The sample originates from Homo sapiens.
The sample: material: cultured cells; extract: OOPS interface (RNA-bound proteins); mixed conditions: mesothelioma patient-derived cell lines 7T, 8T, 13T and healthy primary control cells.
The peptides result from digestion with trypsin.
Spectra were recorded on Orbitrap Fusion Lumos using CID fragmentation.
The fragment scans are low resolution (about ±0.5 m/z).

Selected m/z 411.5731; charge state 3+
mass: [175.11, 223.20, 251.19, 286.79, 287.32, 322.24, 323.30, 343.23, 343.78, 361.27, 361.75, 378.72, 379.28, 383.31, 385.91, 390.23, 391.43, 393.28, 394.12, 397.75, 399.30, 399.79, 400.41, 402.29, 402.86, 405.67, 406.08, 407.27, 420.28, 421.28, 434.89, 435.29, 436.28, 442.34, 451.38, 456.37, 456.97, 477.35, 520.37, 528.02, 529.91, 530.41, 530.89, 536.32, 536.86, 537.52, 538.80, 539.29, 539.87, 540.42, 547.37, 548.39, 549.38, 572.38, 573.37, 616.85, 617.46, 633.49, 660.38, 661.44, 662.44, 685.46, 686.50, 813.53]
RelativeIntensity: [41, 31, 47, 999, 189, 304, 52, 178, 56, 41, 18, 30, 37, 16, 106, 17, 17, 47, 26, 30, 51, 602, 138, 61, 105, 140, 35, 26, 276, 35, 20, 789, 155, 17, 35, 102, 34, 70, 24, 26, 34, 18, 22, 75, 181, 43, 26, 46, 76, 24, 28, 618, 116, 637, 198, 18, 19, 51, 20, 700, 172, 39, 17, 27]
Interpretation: [TMTpro]-VGSHIPYR
Confidence in the match: leaning
Neutral mass: 1231.697 Da
Explained peaks:
175.11	y1
343.23	y5 2+ or b4 2+
399.79	b5 2+
405.67	precursor-H2O 3+
435.29	y3
436.28	y3 M+1
520.37	a3
529.91	b7 2+
548.39	y4 or b3